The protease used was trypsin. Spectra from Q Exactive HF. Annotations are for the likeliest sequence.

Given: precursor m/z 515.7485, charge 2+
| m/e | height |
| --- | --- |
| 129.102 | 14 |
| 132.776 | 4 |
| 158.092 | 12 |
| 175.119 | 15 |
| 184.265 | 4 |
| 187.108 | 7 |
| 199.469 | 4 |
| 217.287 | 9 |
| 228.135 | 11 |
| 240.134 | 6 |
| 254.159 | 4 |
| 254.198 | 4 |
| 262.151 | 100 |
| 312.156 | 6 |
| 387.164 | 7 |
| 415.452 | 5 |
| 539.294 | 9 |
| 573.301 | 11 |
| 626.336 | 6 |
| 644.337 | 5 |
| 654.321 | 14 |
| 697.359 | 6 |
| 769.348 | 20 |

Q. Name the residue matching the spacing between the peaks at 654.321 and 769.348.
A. The gap is 115.027, which matches aspartate (D), residue mass 115.027.

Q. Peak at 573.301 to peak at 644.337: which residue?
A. The gap comes to 71.036. The residue that fits is alanine (A), residue mass 71.037.

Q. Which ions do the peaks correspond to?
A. 175.119 y1, 262.151 y2, 573.301 y5, 644.337 y6, 387.164 b3, 654.321 b6, 769.348 b7, 158.092 y1-NH3, 312.156 int PVD

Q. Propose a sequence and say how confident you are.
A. DDRAPVDSR (confident)

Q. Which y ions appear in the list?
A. y1, y2, y5 and y6.

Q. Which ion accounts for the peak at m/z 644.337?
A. m/z 644.337 = y6; the last 6 residues (APVDSR), charge 1+.

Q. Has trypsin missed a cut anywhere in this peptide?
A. n = 1; after R3.

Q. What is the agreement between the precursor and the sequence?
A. Theory gives m/z 515.7492; the error is then -1.4 ppm.